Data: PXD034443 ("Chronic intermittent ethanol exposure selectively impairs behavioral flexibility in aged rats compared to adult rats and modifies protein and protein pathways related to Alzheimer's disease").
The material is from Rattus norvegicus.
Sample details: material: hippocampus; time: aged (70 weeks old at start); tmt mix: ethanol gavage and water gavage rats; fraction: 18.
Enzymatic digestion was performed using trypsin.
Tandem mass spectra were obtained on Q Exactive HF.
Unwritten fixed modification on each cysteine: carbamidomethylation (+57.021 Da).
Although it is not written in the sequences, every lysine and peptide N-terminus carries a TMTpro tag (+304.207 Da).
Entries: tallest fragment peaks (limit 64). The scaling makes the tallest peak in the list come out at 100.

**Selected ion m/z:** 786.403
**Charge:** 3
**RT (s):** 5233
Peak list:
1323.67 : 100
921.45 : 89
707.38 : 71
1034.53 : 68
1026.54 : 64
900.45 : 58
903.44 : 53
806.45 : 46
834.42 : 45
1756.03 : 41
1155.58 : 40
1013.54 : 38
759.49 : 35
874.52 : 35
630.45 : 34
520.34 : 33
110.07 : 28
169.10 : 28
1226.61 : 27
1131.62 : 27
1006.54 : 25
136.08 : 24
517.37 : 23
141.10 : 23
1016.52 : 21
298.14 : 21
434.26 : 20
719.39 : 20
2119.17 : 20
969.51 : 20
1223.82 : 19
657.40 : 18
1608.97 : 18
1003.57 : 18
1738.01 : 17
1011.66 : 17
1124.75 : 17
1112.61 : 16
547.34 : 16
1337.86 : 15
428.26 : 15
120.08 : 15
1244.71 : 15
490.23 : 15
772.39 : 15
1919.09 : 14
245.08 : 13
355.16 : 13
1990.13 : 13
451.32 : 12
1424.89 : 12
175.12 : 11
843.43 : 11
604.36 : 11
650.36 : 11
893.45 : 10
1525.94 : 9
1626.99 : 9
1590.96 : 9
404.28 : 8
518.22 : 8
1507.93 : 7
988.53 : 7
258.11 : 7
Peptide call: ELGDDSLPAEGYVGFSLGAR 99%
Mods: only the fixed ones
Formula: C98[13C]7H162N24[15N]2O35
Share of listed intensity explained: 56%
Bonds covered: 15 of 19
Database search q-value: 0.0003
Order taken from the database: F15-A19
Matched peaks:
y(13)	1323.67
b(6)	921.45
y(7)	707.38
b(7)	1034.53
y(10)	1026.54
b(6)-H2O	903.44
y(8)	806.45
b(5)	834.42
y(11)	1155.58
int. PA	169.10
y(12)	1226.61
a(7)	1006.54
immonium Y	136.08
int. PA-CO	141.10
b(7)-H2O	1016.52
int. PAE	298.14
b(1)	434.26
b(4)	719.39
y(9)	969.51
b(2)	547.34
immonium F	120.08
int. PAEG	355.16
y(1)	175.12
b(3)	604.36
y(6)	650.36
a(6)	893.45
int. PAEGY	518.22
int. AEG	258.11